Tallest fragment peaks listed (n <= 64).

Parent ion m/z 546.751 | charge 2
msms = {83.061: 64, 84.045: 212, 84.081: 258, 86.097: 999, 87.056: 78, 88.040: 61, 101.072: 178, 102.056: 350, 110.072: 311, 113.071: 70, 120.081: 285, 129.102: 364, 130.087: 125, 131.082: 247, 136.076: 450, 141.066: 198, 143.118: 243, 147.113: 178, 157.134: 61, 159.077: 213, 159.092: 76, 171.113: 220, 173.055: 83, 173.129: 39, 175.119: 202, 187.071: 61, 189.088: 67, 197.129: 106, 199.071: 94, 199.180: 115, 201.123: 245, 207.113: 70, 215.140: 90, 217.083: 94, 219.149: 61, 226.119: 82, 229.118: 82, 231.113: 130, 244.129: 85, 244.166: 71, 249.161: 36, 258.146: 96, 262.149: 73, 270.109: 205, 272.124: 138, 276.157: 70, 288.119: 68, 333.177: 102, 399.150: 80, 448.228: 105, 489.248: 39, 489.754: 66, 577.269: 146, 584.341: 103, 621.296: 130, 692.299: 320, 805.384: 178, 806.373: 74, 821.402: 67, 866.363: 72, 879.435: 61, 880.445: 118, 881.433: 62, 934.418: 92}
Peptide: ASEIDEWSR - 99%
Modifications: none
Formula: C46H69N13O18
Explained intensity: 39%
Backbone bonds with an ion: 7 of 8
From protein: Peptidase M48 domain-containing protein (LOC100776801, A0A0R0FUN2)
Species: Glycine max
Measured neutral mass: 1091.487 Da
Fragment assignments: E-H2O immonium (84.045) | L/I immonium (86.097) | D immonium (88.040) | E immonium (102.056) | a2 (131.082) | b2-H2O (141.066) | b2 (159.077) | W immonium (159.092) | y1 (175.119) | y2 (262.149) | b3-H2O (270.109) | b3 (288.119) | y3 (448.228) | y4 (577.269) | y5 (692.299) | y6 (805.384) | y7 (934.418)

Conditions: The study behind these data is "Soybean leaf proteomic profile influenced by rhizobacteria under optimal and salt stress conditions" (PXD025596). Organism: Glycine max. Protein digestion was performed with trypsin. The experiment used Q Exactive HF as its mass spectrometer.